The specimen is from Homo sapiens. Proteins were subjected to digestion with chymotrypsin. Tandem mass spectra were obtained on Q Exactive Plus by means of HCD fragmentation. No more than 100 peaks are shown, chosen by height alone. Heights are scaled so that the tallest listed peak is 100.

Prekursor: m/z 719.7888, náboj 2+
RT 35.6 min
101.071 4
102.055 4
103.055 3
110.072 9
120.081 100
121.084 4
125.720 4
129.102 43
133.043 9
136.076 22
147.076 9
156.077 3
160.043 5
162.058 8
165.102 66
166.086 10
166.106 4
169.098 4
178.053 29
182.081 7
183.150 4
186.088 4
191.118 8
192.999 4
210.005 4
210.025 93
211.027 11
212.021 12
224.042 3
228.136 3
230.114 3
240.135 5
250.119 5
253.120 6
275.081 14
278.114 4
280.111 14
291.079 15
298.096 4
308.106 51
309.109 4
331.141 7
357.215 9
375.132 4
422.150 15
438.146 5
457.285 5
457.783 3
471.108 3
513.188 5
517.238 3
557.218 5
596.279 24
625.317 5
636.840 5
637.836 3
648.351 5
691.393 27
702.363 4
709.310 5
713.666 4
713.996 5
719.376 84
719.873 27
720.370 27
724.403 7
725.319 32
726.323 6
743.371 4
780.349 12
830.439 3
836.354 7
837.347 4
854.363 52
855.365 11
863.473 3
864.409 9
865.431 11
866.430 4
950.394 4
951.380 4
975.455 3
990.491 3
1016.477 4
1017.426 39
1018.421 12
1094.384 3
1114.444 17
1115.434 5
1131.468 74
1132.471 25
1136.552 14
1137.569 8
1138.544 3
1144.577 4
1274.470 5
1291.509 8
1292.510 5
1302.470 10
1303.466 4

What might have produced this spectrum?
1. FC(cam)NYEESRGNY [0.99]

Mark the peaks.
182.081 -> y1; 596.279 -> y5; 725.319 -> y6; 854.363 -> y7; 1017.426 -> y8; 1131.468 -> y9; 1291.509 -> y10; 308.106 -> b2; 422.150 -> b3; 278.114 -> y2-18; 836.354 -> y7-18; 1114.444 -> y9-17; 1274.470 -> y10-17; 280.111 -> a2; 275.081 -> internal-C(cam)N; 438.146 -> internal-C(cam)NY; 102.055 -> Imm-E; 120.081 -> Imm-F; 133.043 -> Imm-C(cam); 136.076 -> Imm-Y; 121.084 -> Imm-F+i; 309.109 -> b2+i; 726.323 -> y6+i; 855.365 -> y7+i; 1018.421 -> y8+i; 1132.471 -> y9+i; 1292.510 -> y10+i